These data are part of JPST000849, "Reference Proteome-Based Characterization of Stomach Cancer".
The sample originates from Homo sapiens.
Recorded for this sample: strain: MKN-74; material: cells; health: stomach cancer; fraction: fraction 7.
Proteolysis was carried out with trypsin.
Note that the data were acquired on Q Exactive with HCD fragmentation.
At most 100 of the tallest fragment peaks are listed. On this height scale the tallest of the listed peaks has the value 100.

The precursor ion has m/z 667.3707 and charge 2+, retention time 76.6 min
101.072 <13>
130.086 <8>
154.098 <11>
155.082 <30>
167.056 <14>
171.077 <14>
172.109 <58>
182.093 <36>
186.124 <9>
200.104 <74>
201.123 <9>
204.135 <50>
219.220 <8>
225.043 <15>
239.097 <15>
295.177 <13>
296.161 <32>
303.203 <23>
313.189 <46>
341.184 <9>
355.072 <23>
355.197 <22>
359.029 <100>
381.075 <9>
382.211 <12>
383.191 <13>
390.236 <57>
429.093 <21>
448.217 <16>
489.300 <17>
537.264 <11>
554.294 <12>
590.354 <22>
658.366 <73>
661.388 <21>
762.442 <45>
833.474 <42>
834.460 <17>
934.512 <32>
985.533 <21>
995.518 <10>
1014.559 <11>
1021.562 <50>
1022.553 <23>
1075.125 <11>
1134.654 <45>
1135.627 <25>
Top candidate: QALSTATATVSVGK 99%
Mods: none | Theoretical neutral mass: 1332.7249 Da | Mass error: +1.5 ppm | Bond coverage: 11 of 13 | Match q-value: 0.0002 | Protein match: Epiplakin (EPPK1, P58107) | Location: 489-502 | Neutral mass: 1332.727 Da | Residues the ladder does not order: Q1-A2, G13-K14
Peaks accounted for: 204.135 -> y2, 303.203 -> y3, 390.236 -> y4, 489.300 -> y5, 590.354 -> y6, 661.388 -> y7, 762.442 -> y8, 833.474 -> y9, 934.512 -> y10, 1021.562 -> y11, 1134.654 -> y12, 200.104 -> b2, 313.189 -> b3, 130.086 -> y1-NH3, 186.124 -> y2-H2O, 182.093 -> b2-H2O, 295.177 -> b3-H2O, 296.161 -> b3-NH3, 382.211 -> b4-H2O, 383.191 -> b4-NH3, 554.294 -> b6-H2O, 101.072 -> a1, 172.109 -> a2, 658.366 -> precursor-H2O++, 201.123 -> internal-LS